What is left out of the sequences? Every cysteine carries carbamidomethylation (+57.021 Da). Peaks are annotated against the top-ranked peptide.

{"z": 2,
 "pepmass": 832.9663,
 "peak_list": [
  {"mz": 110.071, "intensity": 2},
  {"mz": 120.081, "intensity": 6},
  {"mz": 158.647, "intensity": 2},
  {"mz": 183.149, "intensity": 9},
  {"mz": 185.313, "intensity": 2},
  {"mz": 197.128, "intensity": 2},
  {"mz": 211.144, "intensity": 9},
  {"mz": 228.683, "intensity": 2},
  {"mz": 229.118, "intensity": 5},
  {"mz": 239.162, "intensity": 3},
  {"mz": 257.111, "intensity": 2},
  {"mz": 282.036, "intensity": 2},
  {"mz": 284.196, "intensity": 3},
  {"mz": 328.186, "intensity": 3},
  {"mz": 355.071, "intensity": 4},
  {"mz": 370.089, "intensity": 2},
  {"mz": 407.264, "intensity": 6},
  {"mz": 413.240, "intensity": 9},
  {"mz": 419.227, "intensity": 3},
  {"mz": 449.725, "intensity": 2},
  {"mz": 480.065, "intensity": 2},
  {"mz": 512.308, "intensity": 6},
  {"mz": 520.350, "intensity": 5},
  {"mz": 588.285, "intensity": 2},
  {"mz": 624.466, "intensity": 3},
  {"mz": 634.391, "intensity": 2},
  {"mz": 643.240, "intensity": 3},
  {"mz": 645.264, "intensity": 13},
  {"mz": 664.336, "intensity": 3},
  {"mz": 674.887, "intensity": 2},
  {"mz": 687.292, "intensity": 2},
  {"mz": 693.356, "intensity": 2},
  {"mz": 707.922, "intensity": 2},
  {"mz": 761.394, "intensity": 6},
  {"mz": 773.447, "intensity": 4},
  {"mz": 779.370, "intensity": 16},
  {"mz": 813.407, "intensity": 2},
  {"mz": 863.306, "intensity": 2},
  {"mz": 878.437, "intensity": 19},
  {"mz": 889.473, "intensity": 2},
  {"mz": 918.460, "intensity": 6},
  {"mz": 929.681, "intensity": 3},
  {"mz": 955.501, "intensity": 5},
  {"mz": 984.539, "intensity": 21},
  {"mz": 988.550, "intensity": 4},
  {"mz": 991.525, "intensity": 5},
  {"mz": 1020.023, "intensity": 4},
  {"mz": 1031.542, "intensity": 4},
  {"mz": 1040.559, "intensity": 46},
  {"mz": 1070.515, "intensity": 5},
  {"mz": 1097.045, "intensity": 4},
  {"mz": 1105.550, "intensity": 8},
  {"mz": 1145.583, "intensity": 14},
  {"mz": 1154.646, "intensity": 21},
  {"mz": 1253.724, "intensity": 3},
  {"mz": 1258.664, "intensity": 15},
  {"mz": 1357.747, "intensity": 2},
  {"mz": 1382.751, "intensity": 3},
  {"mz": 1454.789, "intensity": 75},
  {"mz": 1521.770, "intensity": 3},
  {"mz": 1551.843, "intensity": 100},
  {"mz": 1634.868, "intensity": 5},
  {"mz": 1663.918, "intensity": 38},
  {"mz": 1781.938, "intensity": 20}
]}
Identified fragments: 419.227 -> y3; 918.460 -> y7; 1031.542 -> y8; 1145.583 -> y9; 1258.664 -> y10; 1357.747 -> y11; 1454.789 -> y12; 1551.843 -> y13; 211.144 -> b2; 407.264 -> b4; 520.350 -> b5; 634.391 -> b6; 183.149 -> a2; 197.128 -> int PV
First choice: LPPVLNLQELEAYR[Label:13C(6)15N(4)] - near certain
Mods: a heavy SILAC label on R14 | Chemical formula: C70[13C]6H123N15[15N]4O22 | Calculated mass: 1663.9173 Da | Error: +0.5 ppm | Matched intensity: 43% | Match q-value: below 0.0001 | Taxon: Homo sapiens

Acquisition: Species of origin: Homo sapiens. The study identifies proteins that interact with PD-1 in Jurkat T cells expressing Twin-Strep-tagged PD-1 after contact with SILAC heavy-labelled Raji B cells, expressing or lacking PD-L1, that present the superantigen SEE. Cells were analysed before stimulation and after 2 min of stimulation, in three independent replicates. Sample details: strain: Jurkat T cells with heavy-labelled Raji B cells; material: PD-1-OST affinity-purified complexes from cell lysate; extract: Strep-Tactin affinity purification. The digest was prepared with trypsin. Instrument used: Orbitrap Fusion Lumos. The software merged each recognised isotope cluster into one peak at charge 1.